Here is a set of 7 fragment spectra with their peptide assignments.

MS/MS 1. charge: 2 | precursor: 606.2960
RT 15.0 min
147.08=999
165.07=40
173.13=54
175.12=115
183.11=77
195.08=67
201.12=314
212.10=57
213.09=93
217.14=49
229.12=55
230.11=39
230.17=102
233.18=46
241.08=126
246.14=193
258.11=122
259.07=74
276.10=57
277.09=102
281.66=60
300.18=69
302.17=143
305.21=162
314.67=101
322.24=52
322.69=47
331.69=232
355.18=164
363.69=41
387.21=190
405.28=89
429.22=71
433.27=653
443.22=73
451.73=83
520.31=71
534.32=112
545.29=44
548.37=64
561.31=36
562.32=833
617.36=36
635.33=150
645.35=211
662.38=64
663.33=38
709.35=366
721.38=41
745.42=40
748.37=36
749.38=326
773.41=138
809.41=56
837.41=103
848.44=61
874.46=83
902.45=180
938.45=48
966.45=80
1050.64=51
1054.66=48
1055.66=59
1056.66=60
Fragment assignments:
y1 +Q: 147.08
y2 +V: 246.14
b1 +(tmtpro)-Q: 433.27
b2 +E: 562.32
b3 +M(ox): 709.35
b4 +Q: 837.41
b5 +E: 966.45
y2-17: 229.12
b2-17: 545.29
b3-64: 645.35
b4-64: 773.41
b5-64: 902.45
a1: 405.28
a2: 534.32
a4: 809.41
a5: 938.45
int(QE-28): 230.11
int(QE): 258.11
int(EM(ox)-18): 259.07
int(M(ox)Q): 276.10
int(EM(ox)): 277.09
cleaved tag: 305.21
Candidates, best first:
  (tmtpro)-QEM(ox)QEVQ (99%)

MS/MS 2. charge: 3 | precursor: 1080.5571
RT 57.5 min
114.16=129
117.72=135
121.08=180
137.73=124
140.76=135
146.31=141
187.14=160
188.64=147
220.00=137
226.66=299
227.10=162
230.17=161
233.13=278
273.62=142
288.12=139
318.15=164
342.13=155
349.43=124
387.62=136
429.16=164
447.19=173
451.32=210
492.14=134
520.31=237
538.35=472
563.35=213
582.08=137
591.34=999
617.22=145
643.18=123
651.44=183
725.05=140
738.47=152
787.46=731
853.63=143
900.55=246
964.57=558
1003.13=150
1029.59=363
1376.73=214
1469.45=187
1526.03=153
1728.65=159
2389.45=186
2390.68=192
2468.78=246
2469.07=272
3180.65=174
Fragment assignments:
y1 +K(tmtpro): 451.32
y2 +S: 538.35
y3 +I: 651.44
y4 +S: 738.47
y6 +PE: 964.57
b3 +(tmtpro)-GTG: 520.31
b4 +A: 591.34
b6 +PV: 787.46
b7 +I: 900.55
b8 +E: 1029.59
b11 +SPY: 1376.73
a4: 563.35
int(PE): 227.10
int(GET): 288.12
int(PYG): 318.15
int(PED): 342.13
int(SPED): 429.16
int(PYGE): 447.19
Candidates, best first:
  (tmtpro)-GTGAPVIESPYGETISPEDAPESISK(tmtpro) (90%)

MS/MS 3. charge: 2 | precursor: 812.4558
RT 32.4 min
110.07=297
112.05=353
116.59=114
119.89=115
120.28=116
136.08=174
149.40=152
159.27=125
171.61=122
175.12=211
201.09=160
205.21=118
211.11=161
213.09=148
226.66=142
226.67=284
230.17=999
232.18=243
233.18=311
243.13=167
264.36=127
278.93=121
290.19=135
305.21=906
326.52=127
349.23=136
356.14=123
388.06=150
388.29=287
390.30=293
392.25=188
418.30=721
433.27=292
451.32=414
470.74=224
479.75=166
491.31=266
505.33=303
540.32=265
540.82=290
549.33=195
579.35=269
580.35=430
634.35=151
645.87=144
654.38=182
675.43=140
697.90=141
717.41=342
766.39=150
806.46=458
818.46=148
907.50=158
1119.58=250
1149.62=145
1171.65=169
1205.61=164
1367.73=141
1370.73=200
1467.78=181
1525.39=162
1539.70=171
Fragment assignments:
y1 +K(tmtpro): 451.32
y4 +PEE: 806.46
y5 +T: 907.50
y7 +PD: 1119.58
b1 +(tmtpro)-L: 418.30
b2 +S: 505.33
b4 +PD: 717.41
b5 +T: 818.46
a1: 390.30
int(PEE): 356.14
cleaved tag: 305.21
Candidates, best first:
  (tmtpro)-LSPDTPEEK(tmtpro) (99%)

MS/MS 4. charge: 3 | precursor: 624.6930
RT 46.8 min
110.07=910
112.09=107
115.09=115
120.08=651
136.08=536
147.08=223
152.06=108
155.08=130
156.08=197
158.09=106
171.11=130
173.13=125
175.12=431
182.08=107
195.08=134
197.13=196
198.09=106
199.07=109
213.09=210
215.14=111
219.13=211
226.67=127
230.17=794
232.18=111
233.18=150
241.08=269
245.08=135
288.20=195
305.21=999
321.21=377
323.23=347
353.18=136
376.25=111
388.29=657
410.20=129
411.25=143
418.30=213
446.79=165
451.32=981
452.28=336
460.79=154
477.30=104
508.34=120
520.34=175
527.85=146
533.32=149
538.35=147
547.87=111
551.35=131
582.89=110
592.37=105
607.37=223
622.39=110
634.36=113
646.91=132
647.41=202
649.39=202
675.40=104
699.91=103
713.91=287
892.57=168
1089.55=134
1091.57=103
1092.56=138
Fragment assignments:
y2 +SL: 219.13
b1 +(tmtpro)-F: 452.28
b2 +V: 551.35
b3 +A: 622.39
b4(2+) +K(tmtpro): 527.85
b5(2+) +E: 592.37
b6(2+) +N: 649.39
b7(2+) +E: 713.91
imm F: 120.08
cleaved tag: 305.21
Candidates, best first:
  (tmtpro)-FVAK(tmtpro)ENEVQSL (90%)

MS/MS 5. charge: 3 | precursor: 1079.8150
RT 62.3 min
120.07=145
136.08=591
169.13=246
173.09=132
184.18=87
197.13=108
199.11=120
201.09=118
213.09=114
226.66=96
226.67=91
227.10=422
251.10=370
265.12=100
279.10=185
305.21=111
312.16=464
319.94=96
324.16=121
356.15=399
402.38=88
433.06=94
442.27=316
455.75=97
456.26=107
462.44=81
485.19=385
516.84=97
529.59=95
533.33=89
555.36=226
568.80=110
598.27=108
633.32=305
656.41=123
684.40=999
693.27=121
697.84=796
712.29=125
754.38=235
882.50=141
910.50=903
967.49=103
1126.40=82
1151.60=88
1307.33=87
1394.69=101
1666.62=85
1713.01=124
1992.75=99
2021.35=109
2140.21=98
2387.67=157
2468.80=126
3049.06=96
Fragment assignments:
y1 +T: 120.07
b1 +(tmtpro)-H: 442.27
b2 +L: 555.36
b3 +E: 684.40
b5 +PE: 910.50
b5(2+): 455.75
b7(2+) +PE: 568.80
b8(2+) +E: 633.32
b9(2+) +E: 697.84
b10(2+) +I: 754.38
y2-18: 173.09
a3: 656.41
a5: 882.50
int(PV-28): 169.13
int(PV): 197.13
int(EP-28): 199.11
int(AE): 201.09
int(DP): 213.09
int(EP): 227.10
int(DY-28): 251.10
int(DY): 279.10
int(DPV): 312.16
int(PEP): 324.16
int(EPE): 356.15
int(EPEE): 485.19
int(PEEEI): 598.27
imm Y: 136.08
cleaved tag: 305.21
b5(2+) 13C: 456.26
Candidates, best first:
  (tmtpro)-HLEPEPEEEIIAEDYDDDPVDYEAT (90%)

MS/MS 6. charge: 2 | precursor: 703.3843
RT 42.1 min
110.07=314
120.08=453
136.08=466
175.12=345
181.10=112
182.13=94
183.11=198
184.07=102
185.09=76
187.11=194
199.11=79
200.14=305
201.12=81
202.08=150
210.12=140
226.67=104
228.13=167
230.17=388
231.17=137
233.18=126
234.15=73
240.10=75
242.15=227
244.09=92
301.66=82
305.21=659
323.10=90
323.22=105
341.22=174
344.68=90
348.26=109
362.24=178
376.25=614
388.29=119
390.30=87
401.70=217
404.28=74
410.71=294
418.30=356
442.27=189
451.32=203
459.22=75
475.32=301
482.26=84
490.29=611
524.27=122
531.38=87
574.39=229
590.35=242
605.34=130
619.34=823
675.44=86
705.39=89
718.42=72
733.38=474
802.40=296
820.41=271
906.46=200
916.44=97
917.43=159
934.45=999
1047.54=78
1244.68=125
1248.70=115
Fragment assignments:
y2 +VL: 231.17
b1 +(tmtpro)-A: 376.25
b2 +N: 490.29
b3 +E: 619.34
b4 +N: 733.38
b5 +S: 820.41
b6 +N: 934.45
b7 +I: 1047.54
y3-18: 341.22
b5-18: 802.40
b6-18: 916.44
b6-17: 917.43
a1: 348.26
a4: 705.39
a6: 906.46
cleaved tag: 305.21
Candidates, best first:
  (tmtpro)-ANENSNIQVL (90%)

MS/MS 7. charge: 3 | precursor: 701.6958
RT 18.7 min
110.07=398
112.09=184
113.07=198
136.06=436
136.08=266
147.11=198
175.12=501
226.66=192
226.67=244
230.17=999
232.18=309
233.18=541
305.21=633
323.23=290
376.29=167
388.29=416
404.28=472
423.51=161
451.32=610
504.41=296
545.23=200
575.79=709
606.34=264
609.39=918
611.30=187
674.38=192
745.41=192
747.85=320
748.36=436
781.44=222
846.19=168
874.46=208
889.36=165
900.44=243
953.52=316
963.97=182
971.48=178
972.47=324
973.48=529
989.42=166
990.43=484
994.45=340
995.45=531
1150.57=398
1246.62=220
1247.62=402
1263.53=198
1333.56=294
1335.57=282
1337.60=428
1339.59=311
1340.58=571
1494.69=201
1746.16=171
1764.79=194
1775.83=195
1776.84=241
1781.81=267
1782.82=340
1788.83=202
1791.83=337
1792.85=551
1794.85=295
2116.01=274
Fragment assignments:
y1 +K(tmtpro): 451.32
y3 +GT: 609.39
y5 +GD: 781.44
y7 +AT: 953.52
b1 +(tmtpro)-V: 404.28
b3 +SD: 606.34
b8: 1150.57
b8(2+): 575.79
b9(2+) +A: 611.30
b12 +TGD: 1494.69
b12(2+): 747.85
b4-17: 745.41
b5-17: 874.46
a1: 376.29
imm R-17: 112.09
cleaved tag: 305.21
b12(2+) 13C: 748.36
Candidates, best first:
  (tmtpro)-VSDREGSDATGDGTK(tmtpro) (99%)

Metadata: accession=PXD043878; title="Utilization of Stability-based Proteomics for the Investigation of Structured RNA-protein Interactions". Sample: Homo sapiens. Conditions of this sample: strain: LNCaP; material: nuclear lysate. Peptides were generated by digestion with trypsin. MS/MS on Orbitrap Exploris 480, fragmentation by HCD.